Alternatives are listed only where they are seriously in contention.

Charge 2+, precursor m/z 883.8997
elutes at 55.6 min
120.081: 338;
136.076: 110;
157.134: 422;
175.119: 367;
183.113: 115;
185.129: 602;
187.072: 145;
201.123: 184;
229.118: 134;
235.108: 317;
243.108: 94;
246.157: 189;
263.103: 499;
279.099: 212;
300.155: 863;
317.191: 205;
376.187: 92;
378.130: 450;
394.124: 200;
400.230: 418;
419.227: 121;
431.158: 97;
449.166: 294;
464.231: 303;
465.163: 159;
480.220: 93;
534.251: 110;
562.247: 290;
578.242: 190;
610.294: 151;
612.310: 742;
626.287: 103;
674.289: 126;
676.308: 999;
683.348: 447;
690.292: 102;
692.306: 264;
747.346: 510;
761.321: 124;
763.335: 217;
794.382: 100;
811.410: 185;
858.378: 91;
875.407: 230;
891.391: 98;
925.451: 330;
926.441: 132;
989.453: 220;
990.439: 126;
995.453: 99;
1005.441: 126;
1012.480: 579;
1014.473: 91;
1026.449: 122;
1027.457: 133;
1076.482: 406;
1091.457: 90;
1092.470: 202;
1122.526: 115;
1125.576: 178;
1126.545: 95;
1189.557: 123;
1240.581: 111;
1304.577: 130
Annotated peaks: none
Shortlist: unknown
Neutral mass: 1765.785 Da

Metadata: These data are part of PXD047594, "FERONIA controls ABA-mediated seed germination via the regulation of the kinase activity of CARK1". Material from Arabidopsis thaliana was analysed. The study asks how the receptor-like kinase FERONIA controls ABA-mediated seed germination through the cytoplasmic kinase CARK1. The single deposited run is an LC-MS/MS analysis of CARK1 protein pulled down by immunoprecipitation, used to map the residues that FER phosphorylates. Conditions of this sample: material: immunoprecipitated protein; extract: immunoprecipitation, tryptic digest. The proteins had been digested by trypsin. Mass spectrometer Q Exactive HF, fragmentation HCD.